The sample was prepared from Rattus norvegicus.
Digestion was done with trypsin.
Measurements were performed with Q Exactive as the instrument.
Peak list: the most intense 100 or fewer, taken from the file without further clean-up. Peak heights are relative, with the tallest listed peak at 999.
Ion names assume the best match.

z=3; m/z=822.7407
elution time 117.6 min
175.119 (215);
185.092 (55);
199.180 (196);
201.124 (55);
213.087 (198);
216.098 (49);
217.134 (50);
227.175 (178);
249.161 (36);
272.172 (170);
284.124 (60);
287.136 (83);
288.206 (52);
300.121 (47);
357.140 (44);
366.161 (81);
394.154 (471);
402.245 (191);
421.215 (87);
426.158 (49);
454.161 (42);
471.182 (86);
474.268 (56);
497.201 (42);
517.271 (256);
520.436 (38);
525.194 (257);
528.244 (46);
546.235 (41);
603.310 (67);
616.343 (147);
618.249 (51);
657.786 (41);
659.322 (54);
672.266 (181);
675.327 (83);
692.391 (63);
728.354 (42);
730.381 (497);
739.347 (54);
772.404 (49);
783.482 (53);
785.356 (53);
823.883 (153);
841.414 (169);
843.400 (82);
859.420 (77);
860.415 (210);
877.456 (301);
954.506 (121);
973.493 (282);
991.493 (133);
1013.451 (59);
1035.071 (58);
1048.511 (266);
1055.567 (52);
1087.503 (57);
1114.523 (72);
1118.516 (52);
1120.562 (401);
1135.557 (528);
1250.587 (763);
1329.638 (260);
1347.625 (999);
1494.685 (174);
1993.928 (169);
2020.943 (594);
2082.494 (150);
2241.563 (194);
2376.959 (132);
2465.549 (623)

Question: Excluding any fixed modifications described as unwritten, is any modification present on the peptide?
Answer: Yes, the peptide bears carbamidomethylation on C6.

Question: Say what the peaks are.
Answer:
y1 +R 175.12
y2 +I 288.21
y3 +N 402.25
y4 +D 517.27
y5 +V 616.34
y6 +N 730.38
y7 +F 877.46
y8 +N 991.49
y9 +G 1048.51
y10 +S 1135.56
y11 +D 1250.59
y12 +P 1347.63
y13 +F 1494.69
b2 +LI 227.18
b7 772.40
b8 +S 859.42
y7-NH3 860.42
y8-H2O 973.49
y10-NH3 1118.52
y12-H2O 1329.64
y13-NH3²⁺ 739.35
b8-H2O 841.41
b9-H2O 954.51
a2 199.18
internal PD-CO 185.09
internal IS 201.12
internal PD 213.09
internal SQ 216.10
internal SQA 287.14
internal PDS 300.12
internal PDSG 357.14
internal PDSGN 471.18
internal PDSGNF 618.25

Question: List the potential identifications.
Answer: LISQAC[+57.0215]VSIFPDSGNFNVDNIR - high

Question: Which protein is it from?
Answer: T-complex protein 1 subunit theta (Cct8, D4ACB8), residues 182 to 203.